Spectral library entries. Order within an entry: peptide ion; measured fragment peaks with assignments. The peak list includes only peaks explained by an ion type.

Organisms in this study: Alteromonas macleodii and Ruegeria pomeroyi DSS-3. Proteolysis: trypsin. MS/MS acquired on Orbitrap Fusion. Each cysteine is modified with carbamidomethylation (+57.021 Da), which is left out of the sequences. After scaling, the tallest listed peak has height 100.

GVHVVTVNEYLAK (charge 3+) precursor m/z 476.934
```text
200.139: 11 "y2-H2O"
201.123: 10 "y2-NH3"
218.150: 71 "y2"
276.144: 26 "b3-H2O"
288.168: 9 "b6-H2O^2"
294.156: 100 "b3"
331.233: 47 "y3"
336.202: 9 "int VHV"
365.230: 16 "a4"
393.224: 80 "b4"
407.156: 51 "int NEY"
464.298: 10 "a5"
492.293: 45 "b5"
494.297: 46 "y4"
520.237: 10 "int NEYL"
565.345: 10 "a6"
575.329: 69 "b6-H2O"
593.340: 57 "b6"
623.339: 23 "y5"
674.397: 16 "b7-H2O"
720.355: 26 "y6-NH3"
737.382: 59 "y6"
```
Assignment confidence: 0.99

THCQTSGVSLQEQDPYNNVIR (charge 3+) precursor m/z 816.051
```text
173.128: 8 "int SL-CO"
175.119: 14 "y1"
201.123: 7 "int SL"
239.114: 11 "b2"
240.097: 8 "int QE-H2O"
242.150: 6 "int LQ"
244.091: 3 "int QD"
258.108: 8 "int QE"
288.203: 9 "y2"
329.182: 4 "int SLQ"
375.167: 3 "int PYN"
387.271: 4 "y3"
399.144: 7 "b3"
436.191: 3 "b8^2"
438.240: 12 "y7^2"
458.224: 3 "int SLQE"
470.700: 6 "b9-H2O^2"
479.706: 4 "b9^2"
489.209: 3 "int PYNN"
501.313: 7 "y4"
527.198: 6 "b4"
588.276: 4 "int PYNNV"
610.239: 4 "b5-H2O"
615.356: 13 "y5"
628.249: 6 "b5"
697.274: 4 "b6-H2O"
715.282: 5 "b6"
754.292: 6 "b7-H2O"
772.303: 11 "b7"
778.420: 9 "y6"
843.377: 5 "a8"
853.360: 5 "b8-H2O"
858.447: 6 "y7-NH3"
871.372: 23 "b8"
875.472: 100 "y7"
940.393: 20 "b9-H2O"
958.403: 14 "b9"
990.499: 23 "y8"
1053.476: 7 "b10-H2O"
1071.486: 7 "b10"
1101.531: 5 "y9-NH3"
1118.557: 15 "y9"
1199.544: 6 "b11"
1229.591: 3 "y10-H2O"
1230.584: 3 "y10-NH3"
1247.600: 17 "y10"
1328.591: 3 "b12"
1358.639: 5 "y11-NH3"
1375.661: 6 "y11"
1571.664: 4 "b14"
```
Assignment confidence: 0.99

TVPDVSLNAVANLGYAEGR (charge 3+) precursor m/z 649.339
```text
158.092: 11 "y1-NH3"
173.128: 87 "a2"
175.119: 40 "y1"
201.123: 36 "b2"
232.140: 21 "y2"
270.181: 24 "a3"
312.155: 19 "int VPD"
432.220: 21 "y4"
595.281: 22 "y5"
626.315: 14 "int PDVSLN"
652.304: 100 "y6"
765.390: 17 "y7"
879.431: 31 "y8"
933.445: 12 "y9-NH3"
950.467: 43 "y9"
1049.540: 13 "y10"
1234.622: 10 "y12"
```
Assignment confidence: 0.99

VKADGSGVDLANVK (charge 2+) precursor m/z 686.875
```text
186.087: 5 "int AN"
211.144: 6 "b2-NH3"
228.170: 44 "b2"
246.181: 16 "y2"
272.124: 3 "int GVD"
281.197: 7 "b3-H2O"
299.171: 5 "int LAN"
299.208: 19 "b3"
315.167: 9 "int KAD"
343.198: 10 "y3-NH3"
360.223: 27 "y3"
414.238: 17 "b4"
431.261: 25 "y4"
544.345: 35 "y5"
558.289: 3 "b6"
615.308: 5 "b7"
628.339: 4 "y13-H2O^2"
628.831: 6 "y13-NH3^2"
637.340: 47 "y13^2"
642.340: 4 "y6-NH3"
659.371: 18 "y6"
677.868: 5 "precursor-H2O^2"
678.367: 6 "precursor-NH3^2"
714.371: 5 "b8"
815.462: 17 "y8"
829.402: 13 "b9"
902.494: 11 "y9"
942.490: 9 "b10"
959.514: 42 "y10"
1013.526: 9 "b11"
1057.523: 3 "y11-NH3"
1074.541: 37 "y11"
1110.549: 4 "b12-NH3"
1127.569: 22 "b12"
1145.578: 100 "y12"
```
Assignment confidence: 0.99

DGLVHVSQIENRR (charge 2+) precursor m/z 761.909
```text
175.119: 36 "y1"
209.140: 7 "int VH-CO"
237.137: 10 "int VH"
258.145: 5 "a3"
286.139: 21 "b3"
407.240: 4 "int GLVH"
428.232: 5 "y3-NH3"
445.263: 10 "y3"
494.272: 7 "a5"
522.267: 21 "b5"
557.280: 4 "y4-NH3"
561.295: 11 "y9-NH3^2"
569.806: 22 "y9^2"
593.337: 4 "a6"
610.830: 5 "y10-NH3^2"
619.342: 6 "y10^2"
621.336: 12 "b6"
687.387: 4 "y5"
695.385: 5 "y12-H2O^2"
695.883: 10 "y12-NH3^2"
704.393: 100 "y12^2"
752.904: 13 "precursor-H2O^2"
753.395: 45 "precursor-NH3^2"
885.451: 22 "y7-NH3"
902.479: 8 "y7"
984.520: 11 "y8-NH3"
1001.552: 5 "y8"
1121.576: 9 "y9-NH3"
1138.610: 5 "y9"
1348.693: 5 "b12"
1349.703: 6 "b12 iso1"
```
Assignment confidence: 0.99

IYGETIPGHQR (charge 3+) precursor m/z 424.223
```text
155.081: 2 "int PG"
159.076: 5 "int GE-CO"
175.119: 9 "y1"
187.071: 14 "int GE"
187.144: 7 "int TI-CO"
193.097: 2 "int YG-CO"
213.087: 4 "int ET-H2O"
215.139: 7 "int TI"
220.622: 3 "y3^2"
221.092: 7 "int YG"
231.097: 2 "int ET"
249.159: 21 "a2"
266.124: 1 "int HQ"
270.108: 19 "int GET-H2O"
277.154: 4 "b2"
286.149: 2 "y2-NH3"
288.118: 21 "int GET"
292.140: 4 "int PGH"
297.658: 19 "y5^2"
303.177: 5 "y2"
350.133: 4 "int YGE"
420.198: 4 "int PGHQ"
440.236: 4 "y3"
451.182: 4 "int YGET"
480.232: 1 "y4-NH3"
497.257: 11 "y4"
577.284: 8 "y5-NH3"
594.310: 100 "y5"
707.393: 6 "y6"
808.441: 7 "y7"
994.504: 3 "y9"
```
Assignment confidence: 0.99